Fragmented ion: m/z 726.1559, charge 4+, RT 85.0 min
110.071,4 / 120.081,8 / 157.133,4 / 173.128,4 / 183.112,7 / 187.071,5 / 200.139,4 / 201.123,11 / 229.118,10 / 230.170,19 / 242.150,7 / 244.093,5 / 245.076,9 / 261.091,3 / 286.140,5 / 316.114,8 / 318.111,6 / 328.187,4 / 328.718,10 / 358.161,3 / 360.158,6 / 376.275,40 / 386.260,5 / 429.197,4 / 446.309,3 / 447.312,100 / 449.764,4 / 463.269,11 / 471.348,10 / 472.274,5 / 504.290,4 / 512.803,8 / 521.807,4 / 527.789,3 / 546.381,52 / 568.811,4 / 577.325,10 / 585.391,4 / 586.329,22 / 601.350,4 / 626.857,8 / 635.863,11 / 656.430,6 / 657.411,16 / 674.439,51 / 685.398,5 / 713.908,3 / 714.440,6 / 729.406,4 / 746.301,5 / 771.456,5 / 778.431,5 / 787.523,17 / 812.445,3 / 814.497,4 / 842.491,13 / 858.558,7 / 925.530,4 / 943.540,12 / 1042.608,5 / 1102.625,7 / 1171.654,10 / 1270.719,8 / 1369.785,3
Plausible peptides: {"LK[+229.1629]NEGATVEVVGEMLDEAIQVAK[+229.1629]": 0.99}
PTMs: a TMT 6/10/11-plex tag on K2 and a TMT 6/10/11-plex tag on K23
Theoretical neutral mass: 2900.5935 Da
Mass error: +0.4 ppm
Bonds covered: 19 of 22
Peaks accounted for:
376.275: y1
447.312: y2
546.381: y3
674.439: y4
787.523: y5
858.558: y6
1102.625: y8
471.348: b2
585.391: b3
714.440: b4
771.456: b5
842.491: b6
943.540: b7
472.274: b7++
1042.608: b8
521.807: b8++
1171.654: b9
586.329: b9++
1270.719: b10
635.863: b10++
1369.785: b11
685.398: b11++
713.908: b12++
778.431: b13++
656.430: y4-H2O
657.411: y4-NH3
925.530: b7-H2O
463.269: b7-H2O++
512.803: b8-H2O++
577.325: b9-H2O++
626.857: b10-H2O++
814.497: a6
173.128: int TV-CO
183.112: int TV-H2O
187.071: int EG
201.123: int TV
229.118: int VE
242.150: int IQ
244.093: int NE
245.076: int DE
261.091: int EM
286.140: int VGE
316.114: int DEA
318.111: int GEM
328.187: int VEV
358.161: int LDE
360.158: int MLD
429.197: int LDEA
601.350: int K[+229.1629]NE
230.170: tag ion

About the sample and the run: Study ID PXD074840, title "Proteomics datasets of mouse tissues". Sample origin: Mus musculus. The proteins were cleaved with trypsin. Acquisition: HCD on Orbitrap Exploris 240.